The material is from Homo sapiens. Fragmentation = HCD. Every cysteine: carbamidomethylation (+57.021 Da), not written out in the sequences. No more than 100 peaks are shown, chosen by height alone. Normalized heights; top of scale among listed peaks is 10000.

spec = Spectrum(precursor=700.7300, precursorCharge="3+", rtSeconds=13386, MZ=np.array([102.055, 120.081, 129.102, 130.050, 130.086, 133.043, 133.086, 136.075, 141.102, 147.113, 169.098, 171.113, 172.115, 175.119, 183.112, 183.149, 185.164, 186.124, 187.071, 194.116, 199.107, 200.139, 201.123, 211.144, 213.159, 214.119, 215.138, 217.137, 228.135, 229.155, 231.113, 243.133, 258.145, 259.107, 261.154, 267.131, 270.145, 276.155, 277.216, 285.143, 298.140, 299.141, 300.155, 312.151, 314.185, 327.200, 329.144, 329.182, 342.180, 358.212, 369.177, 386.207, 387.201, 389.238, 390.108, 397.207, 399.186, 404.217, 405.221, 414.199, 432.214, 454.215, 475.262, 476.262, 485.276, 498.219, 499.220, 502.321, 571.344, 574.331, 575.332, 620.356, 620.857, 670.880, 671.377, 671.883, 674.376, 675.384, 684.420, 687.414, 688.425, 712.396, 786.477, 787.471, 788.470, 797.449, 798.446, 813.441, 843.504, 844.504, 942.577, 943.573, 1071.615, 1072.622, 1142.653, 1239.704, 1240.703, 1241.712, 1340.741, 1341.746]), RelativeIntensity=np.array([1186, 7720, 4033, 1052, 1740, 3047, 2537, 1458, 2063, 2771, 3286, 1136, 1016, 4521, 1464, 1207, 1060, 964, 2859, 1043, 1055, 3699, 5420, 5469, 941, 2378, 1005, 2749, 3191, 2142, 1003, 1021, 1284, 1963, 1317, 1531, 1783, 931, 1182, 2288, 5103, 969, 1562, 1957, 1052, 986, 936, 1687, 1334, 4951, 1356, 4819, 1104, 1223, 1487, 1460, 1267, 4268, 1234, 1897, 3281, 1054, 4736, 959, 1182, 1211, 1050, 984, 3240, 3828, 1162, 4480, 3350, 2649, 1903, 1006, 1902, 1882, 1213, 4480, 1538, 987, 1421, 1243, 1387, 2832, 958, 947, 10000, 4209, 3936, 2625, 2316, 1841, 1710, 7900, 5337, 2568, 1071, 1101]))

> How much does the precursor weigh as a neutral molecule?
The m/z less the proton mass (1.00728), all multiplied by 3, is 2099.168 Da.

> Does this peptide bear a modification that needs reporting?
No reportable modification.

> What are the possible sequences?
GKTFVNITPAEVGVLVGKDR
Match probability: 0.99
Lower-ranked matches: none

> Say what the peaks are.
102.055 Imm-E, 120.081 Imm-F, 169.098 b2-17, 175.119 y1, 186.124 b2, 270.145 b3-17, 298.140 int(PAE), 299.141 int(PAE) 13C, 300.155 int(AEV), 327.200 int(VNI), 329.182 int(NIT), 397.207 int(PAEV), 399.186 int(TPAE), 475.262 y4, 476.262 y4 13C, 574.331 y5, 575.332 y5 13C, 620.356 y12(2+), 620.857 y12(2+) 13C, 670.880 y13(2+), 671.377 y13(2+) 13C, 671.883 y13(2+) 13C2, 687.414 y6, 786.477 y7, 843.504 y8, 844.504 y8 13C, 942.577 y9, 943.573 y9 13C, 1071.615 y10, 1072.622 y10 13C, 1142.653 y11, 1239.704 y12, 1240.703 y12 13C, 1241.712 y12 13C2, 1340.741 y13, 1341.746 y13 13C

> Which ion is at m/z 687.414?
It is y6 at m/z 687.414: the last 6 residues (LVGKDR), charge 1+.

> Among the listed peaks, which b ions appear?
b2.